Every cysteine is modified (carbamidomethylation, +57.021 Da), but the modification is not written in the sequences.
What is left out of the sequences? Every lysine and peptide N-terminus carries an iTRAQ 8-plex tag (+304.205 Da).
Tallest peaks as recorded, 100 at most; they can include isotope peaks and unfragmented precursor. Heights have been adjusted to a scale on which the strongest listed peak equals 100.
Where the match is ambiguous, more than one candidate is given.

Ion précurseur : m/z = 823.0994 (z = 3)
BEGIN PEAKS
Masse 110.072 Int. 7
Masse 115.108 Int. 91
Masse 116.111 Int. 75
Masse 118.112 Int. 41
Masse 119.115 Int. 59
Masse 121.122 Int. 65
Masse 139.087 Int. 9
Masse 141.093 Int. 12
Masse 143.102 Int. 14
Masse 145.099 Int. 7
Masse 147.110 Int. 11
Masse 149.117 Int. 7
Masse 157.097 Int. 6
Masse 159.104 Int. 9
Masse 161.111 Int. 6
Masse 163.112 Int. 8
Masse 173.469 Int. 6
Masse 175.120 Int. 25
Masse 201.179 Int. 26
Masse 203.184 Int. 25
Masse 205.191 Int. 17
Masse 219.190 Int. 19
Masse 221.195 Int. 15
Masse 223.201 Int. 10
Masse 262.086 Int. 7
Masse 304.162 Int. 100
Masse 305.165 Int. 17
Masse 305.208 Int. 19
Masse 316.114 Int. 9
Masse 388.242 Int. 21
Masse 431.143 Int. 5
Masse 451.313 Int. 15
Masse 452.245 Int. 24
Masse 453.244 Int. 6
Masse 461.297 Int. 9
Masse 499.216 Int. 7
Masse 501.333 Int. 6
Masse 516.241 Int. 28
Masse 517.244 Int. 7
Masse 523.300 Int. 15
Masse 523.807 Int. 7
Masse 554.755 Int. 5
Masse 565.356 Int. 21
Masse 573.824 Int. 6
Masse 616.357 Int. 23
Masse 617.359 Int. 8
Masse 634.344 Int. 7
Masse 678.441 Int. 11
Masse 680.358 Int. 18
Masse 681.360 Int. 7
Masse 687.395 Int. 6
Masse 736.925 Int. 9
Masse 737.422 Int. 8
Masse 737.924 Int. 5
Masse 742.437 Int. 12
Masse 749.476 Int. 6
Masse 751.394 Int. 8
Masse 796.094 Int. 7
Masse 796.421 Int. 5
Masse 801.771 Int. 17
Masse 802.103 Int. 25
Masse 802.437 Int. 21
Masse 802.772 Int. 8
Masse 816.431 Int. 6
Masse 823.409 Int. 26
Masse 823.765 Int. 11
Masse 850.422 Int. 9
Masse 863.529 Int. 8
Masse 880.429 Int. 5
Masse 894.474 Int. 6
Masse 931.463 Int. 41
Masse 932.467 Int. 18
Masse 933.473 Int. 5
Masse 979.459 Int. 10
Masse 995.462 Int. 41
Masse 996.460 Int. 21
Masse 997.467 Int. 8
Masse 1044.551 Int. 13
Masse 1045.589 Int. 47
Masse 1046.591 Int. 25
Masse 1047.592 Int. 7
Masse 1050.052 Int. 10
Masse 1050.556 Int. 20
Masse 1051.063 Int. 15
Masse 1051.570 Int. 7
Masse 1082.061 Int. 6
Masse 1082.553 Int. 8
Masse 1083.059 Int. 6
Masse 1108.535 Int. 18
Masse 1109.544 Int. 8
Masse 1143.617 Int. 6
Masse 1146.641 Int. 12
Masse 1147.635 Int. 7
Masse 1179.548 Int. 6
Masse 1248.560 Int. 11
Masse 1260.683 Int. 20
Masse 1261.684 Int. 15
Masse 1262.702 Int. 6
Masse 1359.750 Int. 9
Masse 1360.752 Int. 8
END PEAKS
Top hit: M[Oxidation]LDAEDIVNTPKPDER (confidence 0.99)
Modified residues: oxidation on M1 | Mass error: -4.9 ppm | Cleavages seen: 11 of 15 | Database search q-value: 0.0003 | Measured neutral mass: 2466.276 Da
What each peak is:
m/z 175.120: y1
m/z 304.162: y2
m/z 516.241: y4
m/z 1045.589: y6
m/z 523.300: y6^2
m/z 1146.641: y7
m/z 573.824: y7^2
m/z 1260.683: y8
m/z 1359.750: y9
m/z 736.925: y10^2
m/z 894.474: y13^2
m/z 452.245: b1
m/z 680.358: b3
m/z 751.394: b4
m/z 995.462: b6
m/z 499.216: y4-NH3
m/z 501.333: b2-CH4SO
m/z 616.357: b3-CH4SO
m/z 687.395: b4-CH4SO
m/z 931.463: b6-CH4SO
m/z 1044.551: b7-CH4SO
m/z 1143.617: b8-CH4SO
m/z 801.771: p-CH4SO^3
m/z 316.114: DAE internal
m/z 431.143: DAED internal
m/z 742.437: PKPD internal
m/z 115.108: reporter ion
m/z 116.111: reporter ion
m/z 118.112: reporter ion
m/z 119.115: reporter ion
m/z 121.122: reporter ion
m/z 305.165: y2+i
m/z 453.244: b1+i
m/z 517.244: y4+i
m/z 523.807: y6^2+i
m/z 617.359: b3-CH4SO+i
m/z 681.360: b3+i
m/z 737.422: y10^2+i
m/z 737.924: y10^2+2i
m/z 802.103: p-CH4SO^3+i
m/z 802.437: p-CH4SO^3+2i
m/z 802.772: p-CH4SO^3+3i
m/z 932.467: b6-CH4SO+i
m/z 933.473: b6-CH4SO+2i
m/z 996.460: b6+i
m/z 997.467: b6+2i
m/z 1046.591: y6+i
m/z 1047.592: y6+2i
m/z 1147.635: y7+i
m/z 1261.684: y8+i
m/z 1360.752: y9+i

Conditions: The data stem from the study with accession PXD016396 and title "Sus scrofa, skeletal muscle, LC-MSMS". Organism(s): Sus scrofa domesticus. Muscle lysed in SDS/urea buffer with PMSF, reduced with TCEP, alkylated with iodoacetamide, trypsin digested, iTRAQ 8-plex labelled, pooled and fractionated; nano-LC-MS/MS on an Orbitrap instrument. Conditions of this sample: run type: fraction series; strain: Duroc x Landrace x Large White crossbred; material: longissimus dorsi skeletal muscle; multiplexed diets: control (1.31% lysine), lysine deficiency (0.83% lysine), lysine rescue, pooled reference; fraction: 8. Proteolysis was carried out with trypsin. Peptides were fragmented with HCD and the spectra were recorded on Orbitrap Fusion.